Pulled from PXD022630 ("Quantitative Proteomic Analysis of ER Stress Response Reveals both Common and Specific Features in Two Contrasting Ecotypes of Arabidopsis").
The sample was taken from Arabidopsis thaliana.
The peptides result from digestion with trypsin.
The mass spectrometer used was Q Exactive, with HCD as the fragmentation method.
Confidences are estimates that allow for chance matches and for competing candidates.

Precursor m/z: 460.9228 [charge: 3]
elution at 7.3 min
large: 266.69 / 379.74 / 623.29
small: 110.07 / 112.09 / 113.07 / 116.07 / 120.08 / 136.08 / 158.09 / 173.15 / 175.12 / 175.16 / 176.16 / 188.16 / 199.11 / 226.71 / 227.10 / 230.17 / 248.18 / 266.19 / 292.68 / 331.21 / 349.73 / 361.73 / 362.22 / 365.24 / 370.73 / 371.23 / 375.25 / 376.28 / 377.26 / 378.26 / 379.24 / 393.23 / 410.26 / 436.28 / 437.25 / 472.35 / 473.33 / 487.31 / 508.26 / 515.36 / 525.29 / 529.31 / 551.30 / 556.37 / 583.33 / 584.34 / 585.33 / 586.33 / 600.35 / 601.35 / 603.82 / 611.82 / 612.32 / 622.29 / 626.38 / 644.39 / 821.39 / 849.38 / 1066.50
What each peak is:
175.12  y1
266.69  y2++
331.21  y3++
379.74  y4++
437.25  y5++
393.23  b1
508.26  b2
623.29  b3
849.38  b5
158.09  y1-NH3
644.39  y3-NH3
370.73  y4-H2O++
371.23  y4-NH3++
365.24  a1
821.39  a5
199.11  int PE-CO
227.10  int PE
487.31  int EK[+229.1629]
112.09  imm R-NH3
136.08  imm Y
230.17  whole tag
Sequence: [+229.1629]-YDDPEK[+229.1629]R
Chance of being right: 90%
Other contenders: n/a
Mods: a TMT 6/10/11-plex tag on the N-terminus and a TMT 6/10/11-plex tag on K6
Elemental formula: C55[13C]8H99N13[15N]2O19
Calculated monoisotopic mass: 1379.7451 Da
Precursor mass error: +1.1 ppm
Bond coverage: 6 of 6
Neutral mass: 1379.747 Da
Stretches of unproven order: none